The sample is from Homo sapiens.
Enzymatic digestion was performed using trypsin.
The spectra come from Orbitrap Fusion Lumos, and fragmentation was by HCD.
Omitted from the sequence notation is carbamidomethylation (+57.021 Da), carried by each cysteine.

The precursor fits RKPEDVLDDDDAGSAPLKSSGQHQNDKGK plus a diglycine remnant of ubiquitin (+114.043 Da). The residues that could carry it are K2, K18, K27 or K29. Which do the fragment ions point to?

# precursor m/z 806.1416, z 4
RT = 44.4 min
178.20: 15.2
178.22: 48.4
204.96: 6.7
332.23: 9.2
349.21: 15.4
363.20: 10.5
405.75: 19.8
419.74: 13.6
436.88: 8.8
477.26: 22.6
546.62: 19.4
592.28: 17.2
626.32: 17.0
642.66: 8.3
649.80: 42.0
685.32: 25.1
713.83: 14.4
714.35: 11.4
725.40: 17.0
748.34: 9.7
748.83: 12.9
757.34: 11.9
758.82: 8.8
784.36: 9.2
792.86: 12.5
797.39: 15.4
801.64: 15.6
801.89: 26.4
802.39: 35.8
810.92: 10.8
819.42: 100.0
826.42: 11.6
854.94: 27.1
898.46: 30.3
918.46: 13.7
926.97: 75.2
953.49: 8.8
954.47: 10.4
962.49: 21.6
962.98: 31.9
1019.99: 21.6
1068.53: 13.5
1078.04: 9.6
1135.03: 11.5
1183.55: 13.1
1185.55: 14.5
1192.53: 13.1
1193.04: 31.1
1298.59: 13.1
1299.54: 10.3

Localized to K18: RKPEDVLDDDDAGSAPLK[GG]SSGQHQNDKGK. With the modification on K18 there is a fit to y7 at 826.42, y8 at 954.47 and y11 at 1185.55; with it on K27 there is not. Supporting ion data: y7 at 826.42, y8 at 954.47 and y11 at 1185.55. Fit: K18, not K29. The ions b11++ at 649.80, y14++ at 819.42 and y17++ at 926.97 fit K18 and not K2.

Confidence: 0.99
Interpreted peaks: 332.23 is y3; 363.20 is b6++; 419.74 is b7++; 477.26 is b8++; 546.62 is y14+++; 592.28 is b10++; 626.32 is b5; 649.80 is b11++; 685.32 is b12++; 713.83 is b13++; 714.35 is y12++; 725.40 is b6; 748.34 is b14-H2O++; 748.83 is b14-NH3++; 757.34 is b14++; 792.86 is b15++; 801.64 is p-H2O++++; 801.89 is p-NH3++++; 810.92 is y14-NH3++; 819.42 is y14++; 826.42 is y7; 854.94 is y15++; 898.46 is y16++; 918.46 is y17-NH3++; 926.97 is y17++; 953.49 is b8; 954.47 is y8; 962.49 is y18++; 1019.99 is y19++; 1068.53 is b9; 1135.03 is y21++; 1183.55 is b10; 1185.55 is y11; 1192.53 is y22++; 1298.59 is b11